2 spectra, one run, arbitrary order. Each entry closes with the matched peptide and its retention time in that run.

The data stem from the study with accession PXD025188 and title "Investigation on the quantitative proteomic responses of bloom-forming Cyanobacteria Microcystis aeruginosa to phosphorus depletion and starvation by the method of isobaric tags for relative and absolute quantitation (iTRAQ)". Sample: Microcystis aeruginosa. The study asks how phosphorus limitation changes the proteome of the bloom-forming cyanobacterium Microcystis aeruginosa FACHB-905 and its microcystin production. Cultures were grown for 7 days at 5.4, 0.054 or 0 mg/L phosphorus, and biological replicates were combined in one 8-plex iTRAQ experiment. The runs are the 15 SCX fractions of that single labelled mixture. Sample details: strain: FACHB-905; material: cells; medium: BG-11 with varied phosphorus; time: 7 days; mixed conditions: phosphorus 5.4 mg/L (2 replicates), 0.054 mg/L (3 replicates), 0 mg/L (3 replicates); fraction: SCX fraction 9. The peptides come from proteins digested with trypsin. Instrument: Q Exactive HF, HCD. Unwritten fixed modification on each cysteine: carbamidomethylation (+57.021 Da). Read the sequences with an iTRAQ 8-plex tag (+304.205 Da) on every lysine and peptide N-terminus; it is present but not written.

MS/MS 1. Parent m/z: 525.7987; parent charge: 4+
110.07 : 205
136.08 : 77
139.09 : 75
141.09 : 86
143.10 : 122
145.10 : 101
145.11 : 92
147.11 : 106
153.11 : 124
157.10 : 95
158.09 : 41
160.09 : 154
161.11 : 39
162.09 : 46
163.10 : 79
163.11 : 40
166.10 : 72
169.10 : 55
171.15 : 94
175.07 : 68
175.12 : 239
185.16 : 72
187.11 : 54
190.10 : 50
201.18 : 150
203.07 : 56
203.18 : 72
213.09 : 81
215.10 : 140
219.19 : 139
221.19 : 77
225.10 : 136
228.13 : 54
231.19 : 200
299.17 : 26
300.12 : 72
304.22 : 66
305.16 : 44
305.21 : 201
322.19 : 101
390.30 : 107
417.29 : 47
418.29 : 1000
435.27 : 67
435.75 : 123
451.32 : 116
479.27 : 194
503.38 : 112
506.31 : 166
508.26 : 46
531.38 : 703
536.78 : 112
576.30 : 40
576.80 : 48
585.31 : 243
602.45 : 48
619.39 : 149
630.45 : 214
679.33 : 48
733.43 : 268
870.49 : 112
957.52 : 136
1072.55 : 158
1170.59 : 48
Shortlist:
1. LLVVDSPN[Deamidated]SHNLAIFR (0.99)
Assignments:
H immonium 110.07
y1-NH3 158.09
internal-DS-CO 175.07
y1 175.12
internal-VD-CO 187.11
internal-DS 203.07
internal-PN[Deamidated] 213.09
internal-VD 215.10
internal-SH 225.10
internal-NL 228.13
internal-NLA 299.17
internal-DSP 300.12
y2-NH3 305.16
y2 322.19
a1 390.30
b1 418.29
y3 435.27
y7(2+) 435.75
y8(2+) 479.27
a2 503.38
y4 506.31
b2 531.38
y9(2+) 536.78
y10-H2O(2+) 576.30
y10-H2O(2+) isotope 576.80
y10(2+) 585.31
a3 602.45
y5 619.39
b3 630.45
y6 733.43
y7 870.49
y8 957.52
y9 1072.55
Recorded at 39.0 min

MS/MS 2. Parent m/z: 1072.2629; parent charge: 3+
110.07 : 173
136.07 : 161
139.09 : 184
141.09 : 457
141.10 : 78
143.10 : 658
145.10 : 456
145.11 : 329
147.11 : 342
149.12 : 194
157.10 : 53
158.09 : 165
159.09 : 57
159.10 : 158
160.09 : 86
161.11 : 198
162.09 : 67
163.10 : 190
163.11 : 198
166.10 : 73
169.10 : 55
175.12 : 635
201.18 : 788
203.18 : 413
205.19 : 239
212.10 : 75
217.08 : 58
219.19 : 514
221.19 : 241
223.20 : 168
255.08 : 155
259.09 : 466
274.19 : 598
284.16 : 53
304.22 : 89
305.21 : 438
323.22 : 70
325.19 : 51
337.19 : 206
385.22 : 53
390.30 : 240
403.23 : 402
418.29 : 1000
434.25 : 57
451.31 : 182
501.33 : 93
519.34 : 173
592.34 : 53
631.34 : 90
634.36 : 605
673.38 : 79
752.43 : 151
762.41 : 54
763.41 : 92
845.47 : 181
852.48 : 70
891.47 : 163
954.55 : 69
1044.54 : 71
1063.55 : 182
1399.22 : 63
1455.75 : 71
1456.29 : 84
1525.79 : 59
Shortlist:
1. ITN[Deamidated]EAGATISTFSLKPETILDEVR (0.99)
Assignments:
y1-NH3 158.09
y1 175.12
y2 274.19
intact tag 305.21
y3-H2O 385.22
a1 390.30
y3 403.23
b1 418.29
b2-H2O 501.33
b2 519.34
y5 631.34
b3 634.36
y10(2+) 752.43
b4 763.41
y7 845.47
y12(2+) 852.48
b6 891.47
b8 1063.55
y23(2+) 1399.22
Recorded at 43.3 min